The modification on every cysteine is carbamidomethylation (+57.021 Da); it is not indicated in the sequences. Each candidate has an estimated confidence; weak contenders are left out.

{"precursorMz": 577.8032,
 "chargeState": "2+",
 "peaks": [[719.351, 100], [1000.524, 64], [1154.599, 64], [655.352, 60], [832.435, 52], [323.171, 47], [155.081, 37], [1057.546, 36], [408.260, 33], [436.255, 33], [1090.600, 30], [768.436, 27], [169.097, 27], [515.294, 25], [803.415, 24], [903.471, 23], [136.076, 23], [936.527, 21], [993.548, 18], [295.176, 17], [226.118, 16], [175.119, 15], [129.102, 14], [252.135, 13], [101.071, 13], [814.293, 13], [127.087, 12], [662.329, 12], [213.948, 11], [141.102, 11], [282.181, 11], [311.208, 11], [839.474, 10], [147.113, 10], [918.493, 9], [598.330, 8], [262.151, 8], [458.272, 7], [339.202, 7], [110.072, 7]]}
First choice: PGPALGM[Oxidation]GPVSR
Probability: 99%
Modifications: oxidation on M7
Monoisotopic mass: 1153.5914 Da
Matched intensity: 83%
Order not shown by the fragments: P9-V10
Annotated peaks:
y7	719.351
y10	1000.524
precursor	1154.599
y7-CH4SO	655.352
y8	832.435
b4	323.171
b2	155.081
y11	1057.546
a5	408.260
b5	436.255
y8-CH4SO	768.436
internal-PA	169.097
y5	515.294
y9	903.471
y10-CH4SO	936.527
y11-CH4SO	993.548
a4	295.176
internal-GPA	226.118
y1	175.119
b3	252.135
a2	127.087
y6	662.329
internal-PA-CO	141.102
internal-PAL	282.181
y9-CH4SO	839.474
y6-CH4SO	598.330
y2	262.151
y4	458.272
internal-GPAL	339.202

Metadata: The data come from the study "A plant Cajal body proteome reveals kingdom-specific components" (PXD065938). Taxonomy: Nicotiana benthamiana. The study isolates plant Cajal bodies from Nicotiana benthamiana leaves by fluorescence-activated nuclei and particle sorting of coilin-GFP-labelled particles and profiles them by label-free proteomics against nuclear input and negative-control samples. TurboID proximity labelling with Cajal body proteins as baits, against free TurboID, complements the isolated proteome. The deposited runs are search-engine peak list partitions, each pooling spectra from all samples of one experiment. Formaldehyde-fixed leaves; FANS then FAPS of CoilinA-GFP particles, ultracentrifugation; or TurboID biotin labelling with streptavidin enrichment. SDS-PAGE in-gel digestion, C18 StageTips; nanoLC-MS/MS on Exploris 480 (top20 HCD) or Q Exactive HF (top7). Sample conditions: material: leaf; extract: streptavidin-enriched biotinylated proteins; treatment: biotin labelling; method: Q Exactive HF, top7; pooled peak list. The enzyme used for digestion was trypsin. Fragments with a clear isotope pattern were recalculated as singly charged ions.